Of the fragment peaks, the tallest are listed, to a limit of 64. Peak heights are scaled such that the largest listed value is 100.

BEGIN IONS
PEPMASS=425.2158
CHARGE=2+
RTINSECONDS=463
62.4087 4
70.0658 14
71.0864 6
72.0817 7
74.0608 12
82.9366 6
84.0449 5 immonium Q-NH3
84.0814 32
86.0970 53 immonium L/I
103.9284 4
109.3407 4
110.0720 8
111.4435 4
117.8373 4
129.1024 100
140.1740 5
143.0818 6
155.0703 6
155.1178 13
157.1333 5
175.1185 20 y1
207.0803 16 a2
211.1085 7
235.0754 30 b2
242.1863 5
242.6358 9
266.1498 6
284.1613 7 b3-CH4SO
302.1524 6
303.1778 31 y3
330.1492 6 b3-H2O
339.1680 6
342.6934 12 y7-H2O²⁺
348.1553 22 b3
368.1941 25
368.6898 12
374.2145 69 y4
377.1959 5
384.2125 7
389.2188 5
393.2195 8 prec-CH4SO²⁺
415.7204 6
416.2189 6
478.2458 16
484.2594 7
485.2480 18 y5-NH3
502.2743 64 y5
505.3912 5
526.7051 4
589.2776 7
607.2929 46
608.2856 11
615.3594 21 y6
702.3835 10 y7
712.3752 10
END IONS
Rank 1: M[+15.9949]SIQAGAR, probability 0.99
Modified residues: oxidation on M1 | Error: -0.5 ppm | Cleavages seen: 6 of 7 | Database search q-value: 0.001 | Measured neutral mass: 848.417 Da | Residues whose order the peaks leave open: G6-A7

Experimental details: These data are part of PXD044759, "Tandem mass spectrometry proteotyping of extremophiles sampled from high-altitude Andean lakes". Recorded for this sample: organism: unclassified Chromatiaceae bacterium; strain: isolate SS13; material: cells. Protein cleavage by trypsin. Spectrometer: Q Exactive HF.